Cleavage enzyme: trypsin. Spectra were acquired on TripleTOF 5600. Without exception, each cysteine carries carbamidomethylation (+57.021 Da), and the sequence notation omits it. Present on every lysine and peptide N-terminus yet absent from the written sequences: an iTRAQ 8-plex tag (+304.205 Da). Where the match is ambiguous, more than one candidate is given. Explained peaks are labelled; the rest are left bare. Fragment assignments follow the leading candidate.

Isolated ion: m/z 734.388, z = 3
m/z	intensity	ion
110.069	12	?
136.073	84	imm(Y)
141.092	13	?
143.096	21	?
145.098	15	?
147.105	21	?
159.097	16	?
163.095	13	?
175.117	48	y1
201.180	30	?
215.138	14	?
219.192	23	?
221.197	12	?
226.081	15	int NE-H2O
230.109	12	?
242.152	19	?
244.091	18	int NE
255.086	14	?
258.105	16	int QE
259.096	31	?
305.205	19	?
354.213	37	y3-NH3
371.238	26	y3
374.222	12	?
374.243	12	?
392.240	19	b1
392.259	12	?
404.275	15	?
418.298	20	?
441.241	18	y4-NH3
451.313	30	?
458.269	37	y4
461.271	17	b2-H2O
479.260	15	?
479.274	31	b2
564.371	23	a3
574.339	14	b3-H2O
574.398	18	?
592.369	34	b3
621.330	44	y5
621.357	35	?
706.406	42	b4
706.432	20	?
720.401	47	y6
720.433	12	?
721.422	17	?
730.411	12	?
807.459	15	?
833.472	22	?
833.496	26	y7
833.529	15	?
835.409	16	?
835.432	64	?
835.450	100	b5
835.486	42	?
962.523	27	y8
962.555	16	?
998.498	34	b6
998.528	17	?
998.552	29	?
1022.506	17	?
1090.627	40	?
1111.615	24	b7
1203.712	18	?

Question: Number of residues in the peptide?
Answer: Its length is 16 residues.

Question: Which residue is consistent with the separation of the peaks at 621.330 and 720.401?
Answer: The residue matching the gap of 99.071 is valine (V), residue mass 99.068.

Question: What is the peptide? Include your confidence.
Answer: {"SSINEYLQELVYSPVR": "confident, 99%"}

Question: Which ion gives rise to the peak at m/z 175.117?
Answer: It is y1 at m/z 175.117: the last residue (R), charge 1+.

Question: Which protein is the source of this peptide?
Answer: Amidase domain-containing protein (Ahy_A03g016451, A0A445E3H1), residues 369 to 384 (shared; other genes: 1).

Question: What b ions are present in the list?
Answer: b1, b2, b3, b4, b5, b6 and b7.